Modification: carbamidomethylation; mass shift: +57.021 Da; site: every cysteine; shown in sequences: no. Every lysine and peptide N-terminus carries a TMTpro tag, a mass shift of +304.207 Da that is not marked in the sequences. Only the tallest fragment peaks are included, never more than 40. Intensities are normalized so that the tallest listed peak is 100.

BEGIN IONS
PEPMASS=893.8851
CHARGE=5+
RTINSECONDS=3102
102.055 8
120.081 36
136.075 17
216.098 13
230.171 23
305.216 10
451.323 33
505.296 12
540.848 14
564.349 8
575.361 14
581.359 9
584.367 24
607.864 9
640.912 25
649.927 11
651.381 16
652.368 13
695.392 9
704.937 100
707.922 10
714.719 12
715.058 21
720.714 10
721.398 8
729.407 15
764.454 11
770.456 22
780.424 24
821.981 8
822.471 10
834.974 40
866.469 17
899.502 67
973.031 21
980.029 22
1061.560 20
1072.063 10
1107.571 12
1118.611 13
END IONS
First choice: KETISLQMEEFNTAIYSNDDLLSSKEDK
Est. probability: 99%
Close rivals: nothing close
Calculated monoisotopic mass: 4464.3728 Da
Error: +3.7 ppm
Backbone bonds with an ion: 17 of 27
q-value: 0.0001
Source protein: Reticulon-4 (Rtn4, Q99P72)
Protein positions: 801-828
Neutral mass: 4464.389 Da
Peak annotations: 102.055 -> imm E | 120.081 -> imm F | 136.075 -> imm Y | 216.098 -> internal NT | 305.216 -> whole tag | 451.323 -> y1 | 540.848 -> b4 2+ | 564.349 -> y4 2+ | 575.361 -> b5-H2O 2+ | 584.367 -> b5 2+ | 607.864 -> y5 2+ | 640.912 -> b6 2+ | 651.381 -> y6 2+ | 695.392 -> y3 | 704.937 -> b7 2+ | 707.922 -> y7 2+ | 770.456 -> b8 2+ | 821.981 -> y9 2+ | 834.974 -> b9 2+ | 899.502 -> b10 2+ | 973.031 -> b11 2+ | 980.029 -> y12 2+ | 1061.560 -> y13 2+ | 1072.063 -> b13-NH3 2+ | 1107.571 -> b14-NH3 2+

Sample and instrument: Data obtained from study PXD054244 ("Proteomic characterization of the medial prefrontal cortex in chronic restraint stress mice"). The sample analysed here came from Mus musculus. Recorded for this sample: material: medial prefrontal cortex. The digesting enzyme was trypsin. The mass spectrometer was Orbitrap Fusion Lumos.